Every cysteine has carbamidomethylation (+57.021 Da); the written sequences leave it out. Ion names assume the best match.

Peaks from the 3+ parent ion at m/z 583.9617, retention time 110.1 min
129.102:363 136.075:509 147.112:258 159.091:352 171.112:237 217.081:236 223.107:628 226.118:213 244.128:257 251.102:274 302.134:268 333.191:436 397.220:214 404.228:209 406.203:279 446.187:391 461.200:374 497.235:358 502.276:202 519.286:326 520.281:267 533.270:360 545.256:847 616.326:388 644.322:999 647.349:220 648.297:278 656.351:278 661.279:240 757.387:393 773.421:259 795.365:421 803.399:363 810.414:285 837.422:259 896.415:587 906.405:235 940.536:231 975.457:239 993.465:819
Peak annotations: 147.112 (y1 +K); 333.191 (y2 +W); 404.228 (y3 +A); 533.270 (y4 +E); 648.297 (y5 +D); 795.365 (y6 +F); 896.415 (y7 +T); 993.465 (y8 +P); 497.235 (y8++); 244.128 (b2 +DK); 446.187 (b4 +SD); 545.256 (b5 +V); 644.322 (b6 +V); 129.102 (y1-H2O); 975.457 (y8-H2O); 226.118 (b2-H2O); 616.326 (a6); 302.134 (int(SDV)); 461.200 (int(PTFD)); 661.279 (int(PTFDEA)); 159.091 (imm(W))
Peptide matches:
  DKSDVVIPTFDEAWK: 99%
Monoisotopic mass: 1748.8621 Da | Precursor mass error: +0.7 ppm | Explained intensity: 60% | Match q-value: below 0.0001 | Measured neutral mass: 1748.863 Da

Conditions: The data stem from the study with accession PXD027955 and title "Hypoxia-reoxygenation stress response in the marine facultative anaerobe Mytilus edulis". The sample was prepared from Mytilus edulis. The sample: material: digestive gland mitochondria; extract: phosphoprotein enrichment; treatment: normoxic control. Proteins were digested with trypsin. Mass spectrometer: Q Exactive.